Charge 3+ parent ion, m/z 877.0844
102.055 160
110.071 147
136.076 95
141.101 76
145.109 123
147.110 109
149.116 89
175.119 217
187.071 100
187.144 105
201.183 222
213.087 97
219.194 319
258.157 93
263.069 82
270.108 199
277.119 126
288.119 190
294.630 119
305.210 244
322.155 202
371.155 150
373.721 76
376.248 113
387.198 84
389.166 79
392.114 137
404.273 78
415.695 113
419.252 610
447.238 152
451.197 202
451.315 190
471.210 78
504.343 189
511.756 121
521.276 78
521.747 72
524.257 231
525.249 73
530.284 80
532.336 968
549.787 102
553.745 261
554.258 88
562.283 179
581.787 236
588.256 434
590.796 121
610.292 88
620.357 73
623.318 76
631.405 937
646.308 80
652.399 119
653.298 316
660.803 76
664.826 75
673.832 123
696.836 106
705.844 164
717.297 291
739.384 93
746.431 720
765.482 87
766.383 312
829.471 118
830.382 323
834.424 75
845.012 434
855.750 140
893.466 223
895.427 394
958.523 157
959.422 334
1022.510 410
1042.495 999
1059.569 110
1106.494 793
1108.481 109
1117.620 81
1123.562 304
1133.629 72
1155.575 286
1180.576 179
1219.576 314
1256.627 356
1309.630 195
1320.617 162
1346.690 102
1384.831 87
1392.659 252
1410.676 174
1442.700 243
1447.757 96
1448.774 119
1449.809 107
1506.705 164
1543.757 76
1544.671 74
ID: [+304.2054]-NIVDM[+15.9949]ETGETIFELEHEM[+15.9949]R
Match confidence: very high, 99%
Alternatives: none
Mods: an iTRAQ 8-plex tag on the N-terminus, oxidation on M5 and oxidation on M18
Elemental formula: C104[13C]7H177N28[15N]O40S2
Error: -1.5 ppm
Share of listed intensity explained: 70%
Bonds covered: 18 of 18
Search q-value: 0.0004
Taxon: Phaeodactylum tricornutum
Order taken from the database: none
Fragment assignments: Imm-E = 102.055; Imm-H = 110.071; y1 = 175.119; internal-GE = 187.071; y2-CH4SO = 258.157; internal-DM[+15.9949] = 263.069; internal-ETG-H2O = 270.108; internal-FE = 277.119; internal-ETG = 288.119; y4++ = 294.630; cleaved tag = 305.210; y2 = 322.155; y3-CH4SO = 387.198; internal-TGET = 389.166; internal-DM[+15.9949]E = 392.114; y6++ = 415.695; b1 = 419.252; y3 = 451.197; y7-H2O++ = 471.210; a2 = 504.343; y8-CH4SO++ = 521.747; y4-CH4SO = 524.257; b2 = 532.336; y8++ = 553.745; y4 = 588.256; y9++ = 610.292; b3 = 631.405; y5-CH4SO = 653.298; y5 = 717.297; b4 = 746.431; y6-CH4SO = 766.383; b5-CH4SO = 829.471; y6 = 830.382; parent-CH4SO+++ = 855.750; b5 = 893.466; y7-CH4SO = 895.427; y7 = 959.422; b6 = 1022.510; y8-CH4SO = 1042.495; y8 = 1106.494; b7 = 1123.562; y9-CH4SO = 1155.575; b8 = 1180.576; y9 = 1219.576; y10-CH4SO = 1256.627; b9 = 1309.630; y10 = 1320.617; b10-H2O = 1392.659; b10 = 1410.676; y12 = 1506.705

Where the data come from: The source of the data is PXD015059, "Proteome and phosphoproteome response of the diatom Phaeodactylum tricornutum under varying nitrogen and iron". Derived from Phaeodactylum tricornutum. Experimental condition: material: cells. For digestion, trypsin was used. Acquisition instrument: LTQ Orbitrap Velos.